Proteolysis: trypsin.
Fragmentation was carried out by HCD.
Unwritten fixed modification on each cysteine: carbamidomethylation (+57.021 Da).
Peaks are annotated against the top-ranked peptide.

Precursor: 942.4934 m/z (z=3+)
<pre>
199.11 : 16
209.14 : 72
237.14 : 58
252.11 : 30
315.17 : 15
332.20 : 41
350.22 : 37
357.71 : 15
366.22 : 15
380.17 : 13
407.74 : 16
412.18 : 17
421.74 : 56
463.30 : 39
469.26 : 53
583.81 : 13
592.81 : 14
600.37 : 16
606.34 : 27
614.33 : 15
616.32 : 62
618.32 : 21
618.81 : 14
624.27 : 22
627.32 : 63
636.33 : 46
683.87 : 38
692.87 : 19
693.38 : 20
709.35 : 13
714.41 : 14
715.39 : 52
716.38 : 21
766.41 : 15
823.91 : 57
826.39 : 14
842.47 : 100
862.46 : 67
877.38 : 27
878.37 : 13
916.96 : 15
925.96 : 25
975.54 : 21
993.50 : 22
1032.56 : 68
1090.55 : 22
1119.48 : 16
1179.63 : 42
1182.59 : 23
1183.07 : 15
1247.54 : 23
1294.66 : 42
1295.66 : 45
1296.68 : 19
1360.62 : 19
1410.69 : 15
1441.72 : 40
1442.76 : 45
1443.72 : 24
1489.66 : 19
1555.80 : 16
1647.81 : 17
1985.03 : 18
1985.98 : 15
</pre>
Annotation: 469.26 (y4+), 616.32 (y5+ +F), 715.39 (y6+ +V), 862.46 (y7+ +F), 975.54 (y8+ +L), 1032.56 (y9+ +G), 1179.63 (y10+ +F), 1294.66 (y11+ +D), 1441.72 (y12+ +F), 237.14 (b2+ +HV), 350.22 (b3+ +L), 463.30 (b4+ +I), 600.37 (b5+ +H), 714.41 (b6+ +N), 357.71 (b6++), 842.47 (b7+ +Q), 421.74 (b7++), 592.81 (b11++), 636.33 (b12++ +S), 692.87 (b13++ +L), 766.41 (b14++ +F), 823.91 (b15++ +D), 925.96 (b17++ +FG), 315.17 (y3-NH3+), 583.81 (b11-H2O++), 627.32 (b12-H2O++), 683.87 (b13-H2O++), 916.96 (b17-H2O++), 1295.66 (b23-H2O++), 209.14 (a2+), 199.11 (internal-PT), 252.11 (internal-HN), 380.17 (internal-HNQ)
Match: HVLIHNQPTSGSLFDFGLFVFHNAK
Confidence in the match: secure, 99%
Theoretical neutral mass: 2824.4449 Da; Mass error: +4.8 ppm; Bond coverage: 17 of 24; Neutral mass: 2824.458 Da; Order taken from the database: H1-V2, P8-G11, H22-K25